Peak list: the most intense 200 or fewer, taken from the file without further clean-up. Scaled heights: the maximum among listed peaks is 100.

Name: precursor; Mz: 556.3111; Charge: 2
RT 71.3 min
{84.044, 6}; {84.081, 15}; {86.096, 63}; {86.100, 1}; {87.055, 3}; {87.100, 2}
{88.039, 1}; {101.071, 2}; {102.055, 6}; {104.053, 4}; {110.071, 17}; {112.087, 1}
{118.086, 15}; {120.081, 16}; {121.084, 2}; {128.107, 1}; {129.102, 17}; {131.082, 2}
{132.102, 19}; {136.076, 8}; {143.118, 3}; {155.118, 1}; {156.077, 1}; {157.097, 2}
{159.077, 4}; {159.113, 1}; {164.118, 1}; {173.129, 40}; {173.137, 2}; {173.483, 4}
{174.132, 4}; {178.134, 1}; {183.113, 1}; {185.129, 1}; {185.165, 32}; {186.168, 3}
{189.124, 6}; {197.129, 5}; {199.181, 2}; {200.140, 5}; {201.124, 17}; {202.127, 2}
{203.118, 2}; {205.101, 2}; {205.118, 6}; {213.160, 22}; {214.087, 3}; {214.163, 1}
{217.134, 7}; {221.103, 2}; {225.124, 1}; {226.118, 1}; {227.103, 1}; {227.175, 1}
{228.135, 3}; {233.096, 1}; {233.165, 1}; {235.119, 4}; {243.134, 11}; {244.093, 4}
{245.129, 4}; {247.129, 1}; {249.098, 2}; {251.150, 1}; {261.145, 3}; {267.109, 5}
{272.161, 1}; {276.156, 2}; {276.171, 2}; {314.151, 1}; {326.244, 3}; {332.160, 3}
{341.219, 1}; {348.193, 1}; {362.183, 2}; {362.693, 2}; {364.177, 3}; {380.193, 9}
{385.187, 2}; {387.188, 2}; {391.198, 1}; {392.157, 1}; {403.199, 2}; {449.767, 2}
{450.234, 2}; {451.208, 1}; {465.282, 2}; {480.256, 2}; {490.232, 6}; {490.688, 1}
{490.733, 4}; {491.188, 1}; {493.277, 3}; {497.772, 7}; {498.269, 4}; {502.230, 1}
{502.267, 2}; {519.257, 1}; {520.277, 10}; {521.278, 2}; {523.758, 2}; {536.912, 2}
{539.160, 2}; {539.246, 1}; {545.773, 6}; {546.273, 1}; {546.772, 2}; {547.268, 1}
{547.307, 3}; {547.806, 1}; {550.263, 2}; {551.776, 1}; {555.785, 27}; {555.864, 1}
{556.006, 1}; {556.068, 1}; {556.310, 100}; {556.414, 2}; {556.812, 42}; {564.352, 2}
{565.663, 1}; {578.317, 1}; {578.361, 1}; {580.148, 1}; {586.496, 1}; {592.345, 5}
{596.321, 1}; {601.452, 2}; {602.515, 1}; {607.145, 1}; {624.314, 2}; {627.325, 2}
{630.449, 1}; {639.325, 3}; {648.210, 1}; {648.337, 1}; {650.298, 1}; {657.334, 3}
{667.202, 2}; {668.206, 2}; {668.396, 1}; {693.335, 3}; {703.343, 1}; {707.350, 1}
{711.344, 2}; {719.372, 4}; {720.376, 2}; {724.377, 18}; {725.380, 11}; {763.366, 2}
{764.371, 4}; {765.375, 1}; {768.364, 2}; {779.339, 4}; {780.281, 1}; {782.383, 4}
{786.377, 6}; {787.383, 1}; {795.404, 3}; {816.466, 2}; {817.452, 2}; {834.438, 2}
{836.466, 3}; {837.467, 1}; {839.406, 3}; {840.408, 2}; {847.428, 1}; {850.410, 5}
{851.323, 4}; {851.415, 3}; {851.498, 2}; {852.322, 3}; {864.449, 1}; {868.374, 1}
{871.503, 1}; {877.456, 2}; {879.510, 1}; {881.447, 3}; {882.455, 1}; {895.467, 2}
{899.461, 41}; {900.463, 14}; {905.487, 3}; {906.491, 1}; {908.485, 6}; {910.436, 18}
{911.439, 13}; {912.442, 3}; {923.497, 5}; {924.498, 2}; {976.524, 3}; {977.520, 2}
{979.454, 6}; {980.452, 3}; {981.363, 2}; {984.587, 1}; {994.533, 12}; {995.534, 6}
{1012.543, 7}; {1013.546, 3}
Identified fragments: 118.086 y1; 189.124 y2; 276.156 y3; 520.277 y5; 657.334 y6; 786.377 y7; 899.461 y8; 450.234 y8^2+; 1012.543 y9; 213.160 b2; 326.244 b3; 592.345 b5; 836.466 b7; 923.497 b8; 994.533 b9; 497.772 b9^2+; 502.267 y5-18; 639.325 y6-18; 768.364 y7-18; 881.447 y8-18; 905.487 b8-18; 976.524 b9-18; 185.165 a2; 564.352 a5; 547.307 prec-18^2+; 556.310 prec^2+; 131.082 SA-28 internal; 159.077 SA internal; 199.181 LL-28 internal; 217.134 PF-28 internal; 225.124 LE-18 internal; 227.175 LL internal; 235.119 HP internal; 243.134 LE internal; 245.129 PF internal; 249.098 EH-18 internal; 267.109 EH internal; 314.151 PFS-18 internal; 332.160 PFS internal; 362.183 LEH-18 internal; 380.193 LEH internal; 403.199 PFSA internal; 493.277 LLEH internal; 84.044 immonium E-18; 86.096 immonium L/I; 102.055 immonium E; 110.071 immonium H; 120.081 immonium F; 87.100 immonium L/I isotope; 121.084 immonium F isotope; 186.168 a2 isotope; 214.163 b2 isotope; 521.278 y5 isotope; 547.806 prec-18^2+ isotope; 556.812 prec^2+ isotope; 787.383 y7 isotope; 837.467 b7 isotope; 882.455 y8-18 isotope; 900.463 y8 isotope; 906.491 b8-18 isotope; 924.498 b8 isotope; 977.520 b9-18 isotope; 995.534 b9 isotope; 1013.546 y9 isotope
Likeliest peptide: VLLEHPFSAV
Posterior probability: 99%
PTMs: none
Chemical formula: C53H82N12O14
Monoisotopic mass: 1110.6073 Da
Precursor error: +0.3 ppm
Matched intensity: 54%
Bonds covered: 8 of 9
Protein's organism: Homo sapiens
Measured neutral mass: 1110.608 Da
Looks chimeric with: SLFKDQMEL, 2+, precursor 555.78. Ions: 132.102 y1; 201.124 b2; 261.145 y2; 348.193 b3; 719.372 b6; 763.366 y6; 850.410 b7; 910.436 y7; 979.454 b8

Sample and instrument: Source organism: Homo sapiens. The sample: run type: fraction series; strain: SK-N-MC expressing HLA-A*02:01; material: cells; health: Ewing sarcoma; treatment: interferon gamma; dose: 100 IU/mL; time: 24 h; extract: HLA class I peptides (bb7.2 immunoprecipitation); fraction: 4. Prep note: protease digestion skipped. How were the spectra acquired? On Orbitrap Fusion, using HCD.